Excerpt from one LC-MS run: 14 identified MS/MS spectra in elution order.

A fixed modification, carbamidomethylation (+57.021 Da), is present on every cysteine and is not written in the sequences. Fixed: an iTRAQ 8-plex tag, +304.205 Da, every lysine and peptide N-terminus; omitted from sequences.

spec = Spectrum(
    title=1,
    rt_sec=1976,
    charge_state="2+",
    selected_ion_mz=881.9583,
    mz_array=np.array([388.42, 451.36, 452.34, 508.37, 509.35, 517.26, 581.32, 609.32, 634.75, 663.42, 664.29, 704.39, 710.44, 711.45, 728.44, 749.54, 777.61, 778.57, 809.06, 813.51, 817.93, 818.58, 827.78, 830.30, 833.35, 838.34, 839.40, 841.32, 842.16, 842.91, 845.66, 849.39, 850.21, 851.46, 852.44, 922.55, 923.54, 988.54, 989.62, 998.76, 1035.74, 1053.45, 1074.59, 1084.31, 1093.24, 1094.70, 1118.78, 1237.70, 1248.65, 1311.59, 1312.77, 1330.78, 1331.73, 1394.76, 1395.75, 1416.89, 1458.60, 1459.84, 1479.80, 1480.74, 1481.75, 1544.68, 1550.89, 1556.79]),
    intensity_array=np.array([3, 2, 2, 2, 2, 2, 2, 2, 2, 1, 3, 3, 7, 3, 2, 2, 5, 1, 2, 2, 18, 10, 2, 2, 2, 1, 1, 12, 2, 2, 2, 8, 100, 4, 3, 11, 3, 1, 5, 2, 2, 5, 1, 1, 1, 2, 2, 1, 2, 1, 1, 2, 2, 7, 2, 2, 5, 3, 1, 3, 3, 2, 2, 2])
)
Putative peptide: M[Oxidation]EM[Oxidation]LPDTTGK
Conf.: 0.90
Backbone bonds with an ion: 6 of 9
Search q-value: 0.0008
Peak annotations:
y1: 451.36
b1: 452.34
y2: 508.37
b2: 581.32
y4: 710.44
y4 isotope: 711.45
b4: 841.32
b4 isotope: 842.16
y6: 922.55
y6 isotope: 923.54
b6: 1053.45

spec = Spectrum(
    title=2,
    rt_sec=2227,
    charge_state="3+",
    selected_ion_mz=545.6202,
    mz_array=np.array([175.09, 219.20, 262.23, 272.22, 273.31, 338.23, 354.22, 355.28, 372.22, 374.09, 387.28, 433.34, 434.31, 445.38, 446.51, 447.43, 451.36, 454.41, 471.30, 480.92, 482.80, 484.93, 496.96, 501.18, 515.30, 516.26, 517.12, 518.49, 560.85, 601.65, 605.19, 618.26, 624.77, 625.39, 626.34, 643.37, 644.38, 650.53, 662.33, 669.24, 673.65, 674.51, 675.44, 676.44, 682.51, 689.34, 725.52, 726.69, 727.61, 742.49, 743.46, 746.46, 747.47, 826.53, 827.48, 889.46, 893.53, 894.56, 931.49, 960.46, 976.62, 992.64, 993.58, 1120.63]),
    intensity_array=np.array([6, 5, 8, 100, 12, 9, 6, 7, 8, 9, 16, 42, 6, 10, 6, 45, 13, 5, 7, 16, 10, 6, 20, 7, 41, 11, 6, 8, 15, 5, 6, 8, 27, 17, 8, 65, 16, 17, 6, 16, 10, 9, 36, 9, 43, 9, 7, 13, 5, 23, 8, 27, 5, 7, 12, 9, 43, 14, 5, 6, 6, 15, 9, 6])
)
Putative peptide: QLEAM[Oxidation]VQQDPR
Conf.: 0.99
Backbone bonds with an ion: 9 of 10
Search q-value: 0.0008
Protein: Trafficking protein particle complex subunit 12 (Trappc12, D3ZE49)
Peak annotations:
y1: 175.09
y2: 272.22
b3 2+: 338.23
y3: 387.28
b1: 433.34
b1 isotope: 434.31
y7 2+: 445.38
b5 2+: 447.43
y8 2+: 480.92
b6 2+: 496.96
y4: 515.30
y4 isotope: 516.26
a2: 518.49
b7 2+: 560.85
b8 2+: 624.77
y5: 643.37
y5 isotope: 644.38
b3: 675.44
b3 isotope: 676.44
b9 2+: 682.51
y6: 742.49
y6 isotope: 743.46
b4: 746.46
b4 isotope: 747.47
y7: 889.46
b5: 893.53
b5 isotope: 894.56
y8: 960.46
b6: 992.64
b6 isotope: 993.58
b7: 1120.63

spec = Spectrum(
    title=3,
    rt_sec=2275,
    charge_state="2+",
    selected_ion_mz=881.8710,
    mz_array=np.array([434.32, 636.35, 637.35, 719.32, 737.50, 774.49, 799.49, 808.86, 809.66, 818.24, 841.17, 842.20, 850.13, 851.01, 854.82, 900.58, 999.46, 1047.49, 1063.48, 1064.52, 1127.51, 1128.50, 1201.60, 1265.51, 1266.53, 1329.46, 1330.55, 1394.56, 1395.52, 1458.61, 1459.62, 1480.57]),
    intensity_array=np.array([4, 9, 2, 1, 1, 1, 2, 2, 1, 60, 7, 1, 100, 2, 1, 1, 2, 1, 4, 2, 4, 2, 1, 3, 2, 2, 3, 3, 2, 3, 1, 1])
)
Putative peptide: ESDTYFCM[Oxidation]SM[Oxidation]R
Conf.: 0.90
Backbone bonds with an ion: 3 of 10
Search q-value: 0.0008
Protein: Peptidylglycine alpha-amidating monooxygenase (Pam, P14925)
Peak annotations:
b1: 434.32
b3: 636.35
b3 isotope: 637.35
b5: 900.58
y8: 1127.51
y8 isotope: 1128.50
y10: 1329.46

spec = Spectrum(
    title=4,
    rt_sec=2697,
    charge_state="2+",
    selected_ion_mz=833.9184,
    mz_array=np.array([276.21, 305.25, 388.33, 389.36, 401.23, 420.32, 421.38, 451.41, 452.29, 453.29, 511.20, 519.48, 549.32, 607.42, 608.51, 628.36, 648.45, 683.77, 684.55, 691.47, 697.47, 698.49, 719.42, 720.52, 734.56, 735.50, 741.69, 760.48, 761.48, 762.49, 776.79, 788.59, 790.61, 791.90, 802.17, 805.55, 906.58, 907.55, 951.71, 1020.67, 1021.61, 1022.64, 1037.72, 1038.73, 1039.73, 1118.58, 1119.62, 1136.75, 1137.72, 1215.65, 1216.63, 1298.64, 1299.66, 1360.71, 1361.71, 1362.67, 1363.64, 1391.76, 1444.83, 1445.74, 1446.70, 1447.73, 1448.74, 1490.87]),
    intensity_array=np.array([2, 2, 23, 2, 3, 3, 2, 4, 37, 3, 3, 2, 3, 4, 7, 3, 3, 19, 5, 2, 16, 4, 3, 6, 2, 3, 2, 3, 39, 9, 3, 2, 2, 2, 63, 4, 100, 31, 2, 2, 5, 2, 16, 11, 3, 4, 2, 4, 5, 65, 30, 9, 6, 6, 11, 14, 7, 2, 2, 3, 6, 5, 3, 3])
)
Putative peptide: M[Oxidation]PPDPYLQETR
Conf.: 0.90
Backbone bonds with an ion: 4 of 10
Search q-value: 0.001
Protein: Proline-rich transmembrane protein 1 (Prrt1, Q6MG82)
Peak annotations:
y2: 276.21
y3-NH3: 388.33
y3-NH3 isotope: 389.36
b1: 452.29
b1 isotope: 453.29
b2: 549.32
y10 2+: 608.51
b4: 761.48
b4 isotope: 762.49
y7: 906.58
y7 isotope: 907.55
y9: 1118.58
y9 isotope: 1119.62
y10: 1215.65
y10 isotope: 1216.63
b9: 1391.76

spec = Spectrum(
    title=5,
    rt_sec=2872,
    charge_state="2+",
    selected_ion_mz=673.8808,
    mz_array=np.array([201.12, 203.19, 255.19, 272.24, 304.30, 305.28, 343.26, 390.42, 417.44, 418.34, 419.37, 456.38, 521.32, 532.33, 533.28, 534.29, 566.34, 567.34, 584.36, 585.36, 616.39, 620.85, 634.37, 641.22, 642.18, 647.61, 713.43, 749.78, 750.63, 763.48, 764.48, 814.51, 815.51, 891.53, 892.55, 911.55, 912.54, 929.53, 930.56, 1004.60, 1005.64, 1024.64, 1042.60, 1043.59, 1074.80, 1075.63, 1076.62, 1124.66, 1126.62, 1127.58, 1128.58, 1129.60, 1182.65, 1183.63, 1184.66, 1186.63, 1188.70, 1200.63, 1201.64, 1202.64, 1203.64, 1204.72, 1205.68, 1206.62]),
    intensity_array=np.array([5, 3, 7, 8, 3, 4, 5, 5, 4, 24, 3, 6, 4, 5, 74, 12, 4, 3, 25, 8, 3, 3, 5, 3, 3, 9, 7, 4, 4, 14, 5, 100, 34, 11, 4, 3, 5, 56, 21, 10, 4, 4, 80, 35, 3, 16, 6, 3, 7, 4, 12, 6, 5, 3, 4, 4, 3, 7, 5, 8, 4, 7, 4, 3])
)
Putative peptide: LDTEQLAPR
Conf.: 0.99
Backbone bonds with an ion: 7 of 8
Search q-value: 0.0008
Peak annotations:
y2-NH3: 255.19
y2: 272.24
y3: 343.26
a1: 390.42
b1: 418.34
b1 isotope: 419.37
y4: 456.38
b2: 533.28
b2 isotope: 534.29
y5-H2O: 566.34
y5: 584.36
y5 isotope: 585.36
b3-H2O: 616.39
b3: 634.37
y6: 713.43
b4: 763.48
b4 isotope: 764.48
y7: 814.51
y7 isotope: 815.51
b5: 891.53
b5 isotope: 892.55
y8-H2O: 911.55
y8-NH3: 912.54
y8: 929.53
y8 isotope: 930.56
b6: 1004.60
b6 isotope: 1005.64
b7: 1075.63
b7 isotope: 1076.62

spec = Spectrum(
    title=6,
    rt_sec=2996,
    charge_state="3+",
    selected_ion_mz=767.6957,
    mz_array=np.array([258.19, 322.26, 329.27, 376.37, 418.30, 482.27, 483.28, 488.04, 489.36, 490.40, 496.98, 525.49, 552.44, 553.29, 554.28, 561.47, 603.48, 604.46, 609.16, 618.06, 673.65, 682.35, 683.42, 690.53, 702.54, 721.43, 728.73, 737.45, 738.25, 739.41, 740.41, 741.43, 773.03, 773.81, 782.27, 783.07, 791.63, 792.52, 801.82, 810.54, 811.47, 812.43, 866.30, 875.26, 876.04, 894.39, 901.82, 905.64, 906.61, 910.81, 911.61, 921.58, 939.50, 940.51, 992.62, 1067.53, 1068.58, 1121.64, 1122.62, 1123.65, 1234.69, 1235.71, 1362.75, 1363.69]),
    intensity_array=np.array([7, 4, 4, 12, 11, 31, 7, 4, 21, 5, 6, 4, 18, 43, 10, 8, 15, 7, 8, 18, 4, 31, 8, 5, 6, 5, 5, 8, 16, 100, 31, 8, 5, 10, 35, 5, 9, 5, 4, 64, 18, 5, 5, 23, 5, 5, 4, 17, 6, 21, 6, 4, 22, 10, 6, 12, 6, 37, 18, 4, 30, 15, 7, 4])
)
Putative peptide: ALNSTNSELQEAGEACM[Oxidation]R
Conf.: 0.99
Backbone bonds with an ion: 15 of 17
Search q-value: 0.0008
Peak annotations:
y2: 322.26
b1: 376.37
y3: 482.27
y3 isotope: 483.28
b2: 489.36
b2 isotope: 490.40
y4: 553.29
y4 isotope: 554.28
b3: 603.48
b3 isotope: 604.46
b9 2+: 618.06
y5: 682.35
y5 isotope: 683.42
b4: 690.53
y6-H2O: 721.43
b11-H2O 2+: 737.45
y6: 739.41
y6 isotope: 740.41
b12-H2O 2+: 773.03
b12 2+: 782.27
b5: 791.63
b5 isotope: 792.52
b13 2+ or y7: 810.54
b14 2+: 875.26
b6: 905.64
b6 isotope: 906.61
b15 2+: 910.81
y8: 939.50
y8 isotope: 940.51
b7: 992.62
y9: 1067.53
y9 isotope: 1068.58
b8: 1121.64
b8 isotope: 1122.62
b9: 1234.69
b9 isotope: 1235.71
b10: 1362.75
b10 isotope: 1363.69

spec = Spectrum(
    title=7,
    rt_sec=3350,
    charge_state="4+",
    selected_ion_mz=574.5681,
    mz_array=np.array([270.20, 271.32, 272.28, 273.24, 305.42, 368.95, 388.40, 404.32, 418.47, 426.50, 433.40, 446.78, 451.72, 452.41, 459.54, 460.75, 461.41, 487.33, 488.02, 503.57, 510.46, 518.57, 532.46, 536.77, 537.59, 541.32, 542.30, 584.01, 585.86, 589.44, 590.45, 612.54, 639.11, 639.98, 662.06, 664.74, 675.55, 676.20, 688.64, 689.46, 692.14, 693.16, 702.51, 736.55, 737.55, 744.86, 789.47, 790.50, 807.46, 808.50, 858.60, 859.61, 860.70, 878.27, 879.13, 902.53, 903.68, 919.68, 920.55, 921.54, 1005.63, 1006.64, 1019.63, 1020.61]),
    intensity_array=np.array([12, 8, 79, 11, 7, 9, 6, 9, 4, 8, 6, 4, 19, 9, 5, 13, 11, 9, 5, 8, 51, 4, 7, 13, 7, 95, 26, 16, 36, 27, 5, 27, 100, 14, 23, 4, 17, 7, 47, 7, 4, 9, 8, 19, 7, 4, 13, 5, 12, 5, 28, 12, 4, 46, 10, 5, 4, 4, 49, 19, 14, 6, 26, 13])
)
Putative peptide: QGDDSLVFGVKPGDPR
Conf.: 0.99
Backbone bonds with an ion: 9 of 15
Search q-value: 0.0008
Protein: DNA-directed RNA polymerase I subunit RPA2 (Polr1b, O54888)
Peak annotations:
y2: 272.28
b1: 433.40
y6 2+: 487.33
b7 2+: 510.46
y5: 541.32
y5 isotope: 542.30
b8 2+: 584.01
b9 2+: 612.54
y9 2+: 639.11
b10 2+: 662.06
y10 2+: 688.64
b4-H2O: 702.51
b5-H2O: 789.47
b5: 807.46
b5 isotope: 808.50
b11 2+: 878.27
b6-H2O: 902.53
b6: 920.55
b6 isotope: 921.54
b7: 1019.63
b7 isotope: 1020.61

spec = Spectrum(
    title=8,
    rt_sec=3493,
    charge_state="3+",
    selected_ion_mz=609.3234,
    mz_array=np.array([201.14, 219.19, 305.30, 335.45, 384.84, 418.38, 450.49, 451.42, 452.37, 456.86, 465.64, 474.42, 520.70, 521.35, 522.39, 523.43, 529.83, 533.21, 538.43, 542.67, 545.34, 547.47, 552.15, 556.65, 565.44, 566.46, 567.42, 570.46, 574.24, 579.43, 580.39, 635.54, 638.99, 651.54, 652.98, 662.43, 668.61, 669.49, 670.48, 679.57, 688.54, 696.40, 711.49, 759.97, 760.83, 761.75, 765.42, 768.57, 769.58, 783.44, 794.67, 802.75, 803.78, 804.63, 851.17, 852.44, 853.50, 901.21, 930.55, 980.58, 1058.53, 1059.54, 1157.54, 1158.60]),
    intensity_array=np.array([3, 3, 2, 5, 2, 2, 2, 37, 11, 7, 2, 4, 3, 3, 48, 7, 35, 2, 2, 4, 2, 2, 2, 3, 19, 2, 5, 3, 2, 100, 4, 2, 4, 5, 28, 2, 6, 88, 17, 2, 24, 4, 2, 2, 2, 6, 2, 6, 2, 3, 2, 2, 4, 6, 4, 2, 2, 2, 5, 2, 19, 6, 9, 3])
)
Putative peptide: FDESM[Oxidation]QVFAK
Conf.: 0.99
Backbone bonds with an ion: 8 of 9
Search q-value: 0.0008
Peak annotations:
y4 2+: 384.84
y1: 451.42
b5-H2O 2+: 456.86
y2: 522.39
y2 isotope: 523.43
b6 2+: 529.83
b2: 567.42
b7 2+: 579.43
y3-H2O: 651.54
b8 2+: 652.98
y3: 669.49
y3 isotope: 670.48
b9 2+: 688.54
b3: 696.40
y4: 768.57
y4 isotope: 769.58
b4: 783.44
b5: 930.55
b6: 1058.53
b6 isotope: 1059.54
b7: 1157.54
b7 isotope: 1158.60

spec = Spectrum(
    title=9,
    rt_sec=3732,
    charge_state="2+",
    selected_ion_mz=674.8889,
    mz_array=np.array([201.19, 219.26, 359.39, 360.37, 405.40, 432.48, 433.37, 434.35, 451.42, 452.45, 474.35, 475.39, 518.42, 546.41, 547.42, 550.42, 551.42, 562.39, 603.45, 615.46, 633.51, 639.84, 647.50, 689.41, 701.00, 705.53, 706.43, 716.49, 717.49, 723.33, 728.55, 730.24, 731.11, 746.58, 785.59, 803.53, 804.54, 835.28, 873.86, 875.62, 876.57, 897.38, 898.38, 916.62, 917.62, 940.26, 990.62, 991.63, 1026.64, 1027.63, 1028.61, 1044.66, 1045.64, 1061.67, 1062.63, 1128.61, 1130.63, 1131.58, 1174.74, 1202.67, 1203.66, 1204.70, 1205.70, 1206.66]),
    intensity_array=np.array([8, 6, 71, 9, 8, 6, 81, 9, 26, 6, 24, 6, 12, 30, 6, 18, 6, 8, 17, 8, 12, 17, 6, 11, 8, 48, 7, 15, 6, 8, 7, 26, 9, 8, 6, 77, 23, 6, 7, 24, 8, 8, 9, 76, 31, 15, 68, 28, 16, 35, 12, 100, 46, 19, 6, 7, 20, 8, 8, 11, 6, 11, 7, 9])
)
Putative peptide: QISLEDALR
Conf.: 0.99
Backbone bonds with an ion: 8 of 8
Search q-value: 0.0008
Protein: Biliverdin reductase A (Blvra, P46844)
Peak annotations:
y3: 359.39
y3 isotope: 360.37
a1: 405.40
b1: 433.37
b1 isotope: 434.35
y4: 474.35
y4 isotope: 475.39
a2: 518.42
b2: 546.41
b2 isotope: 547.42
y5: 603.45
b3-H2O: 615.46
b3: 633.51
y6: 716.49
y6 isotope: 717.49
b4-H2O: 728.55
b4: 746.58
y7-H2O: 785.59
y7: 803.53
y7 isotope: 804.54
b5: 875.62
b5 isotope: 876.57
y8: 916.62
y8 isotope: 917.62
b6: 990.62
b6 isotope: 991.63
b7-NH3: 1044.66
b7-NH3 isotope: 1045.64
b7: 1061.67
b7 isotope: 1062.63
b8: 1174.74

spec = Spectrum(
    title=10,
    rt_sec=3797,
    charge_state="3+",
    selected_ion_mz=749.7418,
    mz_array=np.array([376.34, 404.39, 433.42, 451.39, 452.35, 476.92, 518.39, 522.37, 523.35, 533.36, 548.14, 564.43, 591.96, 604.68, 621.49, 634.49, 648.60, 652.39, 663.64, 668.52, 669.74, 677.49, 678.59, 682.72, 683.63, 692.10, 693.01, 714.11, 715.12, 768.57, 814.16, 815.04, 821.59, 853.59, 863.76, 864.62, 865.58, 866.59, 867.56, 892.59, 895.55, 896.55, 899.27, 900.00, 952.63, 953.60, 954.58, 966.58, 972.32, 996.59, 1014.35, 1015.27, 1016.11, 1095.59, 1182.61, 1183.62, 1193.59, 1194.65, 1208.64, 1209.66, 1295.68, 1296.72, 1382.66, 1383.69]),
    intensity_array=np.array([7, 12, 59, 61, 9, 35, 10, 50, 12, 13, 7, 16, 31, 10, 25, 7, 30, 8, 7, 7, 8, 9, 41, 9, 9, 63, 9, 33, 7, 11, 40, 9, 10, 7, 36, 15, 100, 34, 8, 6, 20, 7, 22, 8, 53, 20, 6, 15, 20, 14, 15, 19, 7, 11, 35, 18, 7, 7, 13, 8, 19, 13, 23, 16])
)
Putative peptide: AYEGQIEIM[Oxidation]AAEVAK
Conf.: 0.90
Backbone bonds with an ion: 11 of 14
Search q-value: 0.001
Peak annotations:
b1: 376.34
y1-H2O: 433.42
y1: 451.39
y1 isotope: 452.35
y2: 522.37
y2 isotope: 523.35
y3: 621.49
b3: 668.52
b9 2+: 678.59
b10 2+: 714.11
b12 2+: 814.16
y5: 821.59
b5: 853.59
b13 2+: 863.76
y6: 892.59
b14 2+: 899.27
b6: 966.58
b7: 1095.59
b8: 1208.64
b8 isotope: 1209.66

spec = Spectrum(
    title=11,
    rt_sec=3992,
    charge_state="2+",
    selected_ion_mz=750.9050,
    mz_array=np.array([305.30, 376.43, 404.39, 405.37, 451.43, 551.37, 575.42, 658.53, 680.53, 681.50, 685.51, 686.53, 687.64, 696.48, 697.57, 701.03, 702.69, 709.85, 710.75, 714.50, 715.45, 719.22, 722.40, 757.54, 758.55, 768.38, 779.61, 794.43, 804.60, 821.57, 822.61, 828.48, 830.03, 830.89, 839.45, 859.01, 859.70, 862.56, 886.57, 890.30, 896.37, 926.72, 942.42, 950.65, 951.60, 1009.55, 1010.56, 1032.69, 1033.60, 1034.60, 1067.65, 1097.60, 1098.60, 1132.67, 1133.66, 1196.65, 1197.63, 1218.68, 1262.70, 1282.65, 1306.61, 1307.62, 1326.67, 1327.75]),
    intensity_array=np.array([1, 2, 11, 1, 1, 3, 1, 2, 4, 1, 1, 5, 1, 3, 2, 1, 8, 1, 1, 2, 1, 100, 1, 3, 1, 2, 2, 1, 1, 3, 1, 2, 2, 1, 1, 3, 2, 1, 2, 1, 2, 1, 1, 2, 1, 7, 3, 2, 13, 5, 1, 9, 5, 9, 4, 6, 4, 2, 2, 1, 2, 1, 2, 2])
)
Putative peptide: VFEVM[Oxidation]LATDR
Conf.: 0.90
Backbone bonds with an ion: 4 of 9
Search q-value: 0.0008
Protein: Protein-L-isoaspartate(D-aspartate) O-methyltransferase (Pcmt1, P22062)
Peak annotations:
a1: 376.43
b1: 404.39
b1 isotope: 405.37
b2: 551.37
b3: 680.53
b3 isotope: 681.50
b4: 779.61
y7: 821.57
y7 isotope: 822.61
y8: 950.65
y8 isotope: 951.60
y9: 1097.60
y9 isotope: 1098.60

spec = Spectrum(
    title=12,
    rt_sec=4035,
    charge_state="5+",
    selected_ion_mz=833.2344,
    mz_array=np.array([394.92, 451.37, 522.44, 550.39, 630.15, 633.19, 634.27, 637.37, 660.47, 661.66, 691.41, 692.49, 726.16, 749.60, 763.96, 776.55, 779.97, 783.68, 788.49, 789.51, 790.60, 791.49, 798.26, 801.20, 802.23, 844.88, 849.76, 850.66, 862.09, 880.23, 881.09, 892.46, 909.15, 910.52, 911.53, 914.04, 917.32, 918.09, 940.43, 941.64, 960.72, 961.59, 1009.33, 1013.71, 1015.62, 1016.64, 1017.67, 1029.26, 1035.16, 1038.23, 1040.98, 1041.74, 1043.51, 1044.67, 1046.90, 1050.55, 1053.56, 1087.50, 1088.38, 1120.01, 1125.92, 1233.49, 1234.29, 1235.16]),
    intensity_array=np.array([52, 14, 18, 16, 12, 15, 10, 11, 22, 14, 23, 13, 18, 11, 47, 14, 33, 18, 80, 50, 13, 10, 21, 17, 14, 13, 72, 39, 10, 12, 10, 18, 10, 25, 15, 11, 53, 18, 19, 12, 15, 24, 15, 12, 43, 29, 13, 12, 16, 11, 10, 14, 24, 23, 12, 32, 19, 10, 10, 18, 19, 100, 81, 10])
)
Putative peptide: LLEPEEPGLSRPPLPQDYEPPSQSSAPSAPPPPPQR
Conf.: 0.90
Backbone bonds with an ion: 8 of 35
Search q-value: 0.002
Peak annotations:
y7 2+: 394.92
y10 2+: 522.44
b3: 660.47
y6: 691.41
y6 isotope: 692.49
y7: 788.49
y7 isotope: 789.51
y17 2+: 849.76
y18 2+: 914.04
b14 2+: 917.32
b6: 1015.62
b6 isotope: 1016.64
y10: 1043.51
b19 2+: 1233.49

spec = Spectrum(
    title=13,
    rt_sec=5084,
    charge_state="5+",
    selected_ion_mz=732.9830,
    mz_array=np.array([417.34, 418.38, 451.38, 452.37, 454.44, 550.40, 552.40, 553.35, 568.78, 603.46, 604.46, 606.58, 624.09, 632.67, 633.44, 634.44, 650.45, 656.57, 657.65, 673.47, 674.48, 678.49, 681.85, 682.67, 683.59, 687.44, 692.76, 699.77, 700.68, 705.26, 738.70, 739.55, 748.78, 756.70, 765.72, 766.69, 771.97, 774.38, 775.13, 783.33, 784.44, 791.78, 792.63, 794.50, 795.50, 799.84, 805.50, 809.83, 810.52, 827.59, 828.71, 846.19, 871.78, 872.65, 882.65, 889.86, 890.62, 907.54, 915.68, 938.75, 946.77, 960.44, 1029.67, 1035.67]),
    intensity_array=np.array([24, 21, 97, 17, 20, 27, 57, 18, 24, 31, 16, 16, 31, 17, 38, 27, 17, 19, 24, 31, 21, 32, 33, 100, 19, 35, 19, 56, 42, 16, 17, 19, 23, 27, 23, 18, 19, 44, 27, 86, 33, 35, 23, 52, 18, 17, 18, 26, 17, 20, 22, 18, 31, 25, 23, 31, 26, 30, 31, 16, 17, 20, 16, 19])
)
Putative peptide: TEDSGLQTQVIAAATQCALSTSQLVACTK
Conf.: 0.90
Backbone bonds with an ion: 8 of 28
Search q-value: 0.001
Peak annotations:
y1: 451.38
y1 isotope: 452.37
y2: 552.40
y2 isotope: 553.35
b3: 650.45
y9 2+: 656.57
b5: 794.50
b5 isotope: 795.50
y5: 882.65
b6: 907.54
b7: 1035.67

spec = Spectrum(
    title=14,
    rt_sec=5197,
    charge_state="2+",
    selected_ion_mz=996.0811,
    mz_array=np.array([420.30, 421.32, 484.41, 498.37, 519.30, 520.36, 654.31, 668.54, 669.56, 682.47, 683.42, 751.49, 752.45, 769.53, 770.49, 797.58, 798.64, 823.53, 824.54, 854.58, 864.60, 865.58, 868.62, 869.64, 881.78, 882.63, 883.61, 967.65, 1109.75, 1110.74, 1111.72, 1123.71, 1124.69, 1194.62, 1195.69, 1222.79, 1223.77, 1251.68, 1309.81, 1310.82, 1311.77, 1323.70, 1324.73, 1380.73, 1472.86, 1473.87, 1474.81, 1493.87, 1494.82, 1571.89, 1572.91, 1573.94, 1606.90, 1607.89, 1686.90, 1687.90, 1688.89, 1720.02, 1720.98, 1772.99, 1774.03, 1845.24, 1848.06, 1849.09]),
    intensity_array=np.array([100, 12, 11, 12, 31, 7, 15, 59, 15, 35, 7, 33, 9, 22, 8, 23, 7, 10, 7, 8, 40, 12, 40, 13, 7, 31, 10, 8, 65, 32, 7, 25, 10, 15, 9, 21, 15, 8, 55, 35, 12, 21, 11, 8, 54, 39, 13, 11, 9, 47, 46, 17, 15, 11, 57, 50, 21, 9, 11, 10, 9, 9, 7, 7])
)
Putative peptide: DVYSILQAEGILLPR
Conf.: 0.90
Backbone bonds with an ion: 12 of 14
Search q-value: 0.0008
Protein: Inositol hexakisphosphate and diphosphoinositol-pentakisphosphate kinase (Ppip5k2, A0ABK0LQY2)
Peak annotations:
b1: 420.30
b1 isotope: 421.32
y4: 498.37
b2: 519.30
b2 isotope: 520.36
a3: 654.31
y6: 668.54
y6 isotope: 669.56
b3: 682.47
b3 isotope: 683.42
b4-H2O: 751.49
b4-H2O isotope: 752.45
b4: 769.53
b4 isotope: 770.49
y7: 797.58
y7 isotope: 798.64
a5: 854.58
b5-H2O: 864.60
b5-H2O isotope: 865.58
y8: 868.62
y8 isotope: 869.64
b5: 882.63
b5 isotope: 883.61
a6: 967.65
y10: 1109.75
y10 isotope: 1110.74
b7: 1123.71
b7 isotope: 1124.69
b8: 1194.62
b8 isotope: 1195.69
y11: 1222.79
y11 isotope: 1223.77
y12: 1309.81
y12 isotope: 1310.82
b9: 1323.70
b9 isotope: 1324.73
b10: 1380.73
y13: 1472.86
y13 isotope: 1473.87
b11: 1493.87
b11 isotope: 1494.82
y14: 1571.89
y14 isotope: 1572.91
b12: 1606.90
b12 isotope: 1607.89
b13: 1720.02
b13 isotope: 1720.98

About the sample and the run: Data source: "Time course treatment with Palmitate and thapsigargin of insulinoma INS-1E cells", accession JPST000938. The sample comes from Rattus rattus. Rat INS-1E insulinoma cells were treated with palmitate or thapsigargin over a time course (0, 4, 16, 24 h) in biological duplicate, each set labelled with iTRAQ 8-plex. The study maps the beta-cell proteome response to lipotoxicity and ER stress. Enzymatic digestion was performed using trypsin. Measured on LTQ Orbitrap Velos (CID). Fragment tolerance: 0.5 m/z.